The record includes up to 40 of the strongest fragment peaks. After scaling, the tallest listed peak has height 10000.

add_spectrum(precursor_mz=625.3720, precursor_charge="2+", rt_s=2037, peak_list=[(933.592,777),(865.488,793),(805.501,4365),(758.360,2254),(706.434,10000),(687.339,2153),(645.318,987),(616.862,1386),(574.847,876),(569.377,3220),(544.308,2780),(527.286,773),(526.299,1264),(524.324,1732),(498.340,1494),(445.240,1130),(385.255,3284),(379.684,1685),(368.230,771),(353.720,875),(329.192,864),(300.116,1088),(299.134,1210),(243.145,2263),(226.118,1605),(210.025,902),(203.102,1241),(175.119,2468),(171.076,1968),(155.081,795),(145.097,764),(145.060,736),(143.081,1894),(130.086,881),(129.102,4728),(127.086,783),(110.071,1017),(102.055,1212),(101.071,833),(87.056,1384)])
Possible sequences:
#1 TTNKVHAIPLR (almost certain, 99%)
Elemental formula: C55H96N18O15
Theoretical neutral mass: 1248.7303 Da
Share of listed intensity explained: 65%
Stretches of unproven order: P9-L10
Peak annotations:
706.434	y_6+
805.501	y_7+
385.255	y_3+
569.377	y_5+
544.308	b_5+
175.119	y_1+
243.145	internal NK
524.324	y_9++
498.340	y_4+
616.862	precursor-NH3++
87.056	Imm-N
526.299	b_5-H2O+
203.102	b_2+
299.134	b_3-H2O+
445.240	b_4+
300.116	b_3-NH3+
110.071	Imm-H
574.847	y_10++
353.720	y_6++
865.488	b_8+
933.592	y_8+
527.286	b_5-NH3+
368.230	y_3-NH3+

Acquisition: Organism of origin: Homo sapiens. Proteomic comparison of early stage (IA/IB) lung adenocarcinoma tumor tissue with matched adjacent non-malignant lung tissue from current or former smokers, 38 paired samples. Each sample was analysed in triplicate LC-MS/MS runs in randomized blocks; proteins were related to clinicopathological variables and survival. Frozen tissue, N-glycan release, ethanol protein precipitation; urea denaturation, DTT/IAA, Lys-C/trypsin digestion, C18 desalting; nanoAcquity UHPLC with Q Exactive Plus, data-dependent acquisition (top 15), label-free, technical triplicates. Recorded for this sample: material: lung tissue; clinical group: adjacent non-malignant lung tissue; method: nanoLC-MS/MS, Q Exactive Plus, data-dependent, label-free. Fragmentation was carried out by HCD.